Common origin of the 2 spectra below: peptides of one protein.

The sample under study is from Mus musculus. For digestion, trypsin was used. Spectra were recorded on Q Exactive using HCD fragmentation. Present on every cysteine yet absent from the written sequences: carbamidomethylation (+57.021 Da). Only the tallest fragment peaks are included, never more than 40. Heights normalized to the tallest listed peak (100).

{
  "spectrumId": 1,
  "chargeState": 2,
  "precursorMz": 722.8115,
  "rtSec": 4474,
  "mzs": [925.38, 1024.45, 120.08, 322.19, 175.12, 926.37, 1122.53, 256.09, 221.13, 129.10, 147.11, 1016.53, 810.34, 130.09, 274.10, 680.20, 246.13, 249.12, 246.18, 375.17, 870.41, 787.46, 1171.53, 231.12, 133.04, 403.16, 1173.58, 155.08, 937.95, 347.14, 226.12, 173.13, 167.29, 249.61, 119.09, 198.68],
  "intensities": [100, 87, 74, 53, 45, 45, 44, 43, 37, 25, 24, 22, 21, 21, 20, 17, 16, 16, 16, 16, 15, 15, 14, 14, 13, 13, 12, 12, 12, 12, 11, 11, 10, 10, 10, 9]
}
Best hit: GDTFVDCTGMDVK
Match probability: 0.99
Marked peaks: 120.08: imm(F); 129.10: y1-H2O; 130.09: y1-NH3; 133.04: imm(C(cam)); 147.11: y1; 221.13: internal TF-CO; 231.12: internal TF-H2O; 246.18: y2; 249.12: internal TF; 256.09: b3-H2O; 274.10: b3; 403.16: b4-H2O; 810.34: y7; 925.38: y8; 1024.45: y9; 1171.53: y10

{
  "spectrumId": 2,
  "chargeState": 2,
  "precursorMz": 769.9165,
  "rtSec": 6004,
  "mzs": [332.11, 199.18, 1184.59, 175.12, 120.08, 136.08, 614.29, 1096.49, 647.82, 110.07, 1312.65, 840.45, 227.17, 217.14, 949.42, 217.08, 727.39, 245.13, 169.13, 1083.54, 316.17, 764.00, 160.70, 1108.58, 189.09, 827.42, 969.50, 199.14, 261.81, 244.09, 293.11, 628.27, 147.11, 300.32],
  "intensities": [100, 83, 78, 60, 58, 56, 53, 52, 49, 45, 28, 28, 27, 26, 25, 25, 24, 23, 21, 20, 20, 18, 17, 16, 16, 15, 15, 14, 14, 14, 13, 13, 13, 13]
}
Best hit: IIQTNELLFYER
Match probability: 0.99
Marked peaks: 120.08: imm(F); 136.08: imm(Y); 175.12: y1; 199.18: a2; 227.17: b2; 244.09: internal NE; 614.29: y4; 647.82: y10-H2O++; 727.39: y5; 840.45: y6; 969.50: y7; 1083.54: y8; 1184.59: y9; 1312.65: y10

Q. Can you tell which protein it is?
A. SHC SH2 domain-binding protein 1 (Shcbp1, Q9Z179).

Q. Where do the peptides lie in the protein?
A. IIQTNELLFYER (70-81), GDTFVDCTGMDVK (420-432).

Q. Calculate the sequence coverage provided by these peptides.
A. Residue count: 25 covered of 668 total (4%).